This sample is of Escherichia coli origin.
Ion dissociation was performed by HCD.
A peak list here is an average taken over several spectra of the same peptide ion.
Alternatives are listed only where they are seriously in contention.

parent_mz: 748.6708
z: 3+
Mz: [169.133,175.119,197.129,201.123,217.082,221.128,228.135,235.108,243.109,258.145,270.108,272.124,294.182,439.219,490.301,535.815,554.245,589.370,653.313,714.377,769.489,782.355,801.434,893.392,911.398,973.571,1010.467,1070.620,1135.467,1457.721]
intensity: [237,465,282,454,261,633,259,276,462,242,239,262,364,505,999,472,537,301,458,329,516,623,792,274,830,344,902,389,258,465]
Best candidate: VNDGPFADFN[Deamidated]GVVEEVDYEK (confidence 0.70) / VN[Deamidated]DGPFADFNGVVEEVDYEK (confidence 0.20)
These differ only in where the modification sits.
Protein: Transcription termination/antitermination protein NusG (nusG, P0AFG0); Protein positions: 136-155; Protein's organism: Escherichia coli
Explained peaks (first sequence): y3 (439.22), y4 (554.25), y5 (653.31), y6 (782.36), y7 (911.40), y8 (1010.47), b11 (1135.47), y2-H2O (258.15), y7-H2O (893.39), DGP internal (270.11), N[Deamidated]GV internal (272.12)